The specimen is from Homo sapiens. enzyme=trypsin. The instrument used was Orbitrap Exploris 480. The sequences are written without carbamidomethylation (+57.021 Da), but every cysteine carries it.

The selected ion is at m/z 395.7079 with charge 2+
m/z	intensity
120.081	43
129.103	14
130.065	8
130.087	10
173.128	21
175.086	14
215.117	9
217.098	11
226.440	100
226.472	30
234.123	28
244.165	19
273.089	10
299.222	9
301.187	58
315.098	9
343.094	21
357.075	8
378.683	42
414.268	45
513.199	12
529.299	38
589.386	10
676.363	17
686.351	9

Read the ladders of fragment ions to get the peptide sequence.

The precursor appears at m/z 395.7079 with charge 2+; its neutral mass is 789.401 Da.

y series, C-terminal end first, starting from the mass of water plus a proton (19.018):
y2 244.165: +225.147 = a gap that could be K + P
y3 301.187: +57.022 = G
y4 414.268: +113.081 = L/I
y5 529.299: +115.031 = D
y6 676.363: +147.064 = F
Going from the last y ion to the whole peptide (MH+): 114.05 = N

Result: NFDLG[gap 225.147], incomplete where a mass is shown. Mass does not tell L from I, so L stands for either.

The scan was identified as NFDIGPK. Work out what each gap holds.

Gap 225.147 -> PK (225.148)
The whole peptide comes to 789.402 Da, against 789.401 measured.

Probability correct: 99%
Peak identities:
y2: 244.165
y3: 301.187
y4: 414.268
y5: 529.299
y6: 676.363
y1-H2O: 129.103
y1-NH3: 130.087
a2: 234.123
immonium F: 120.081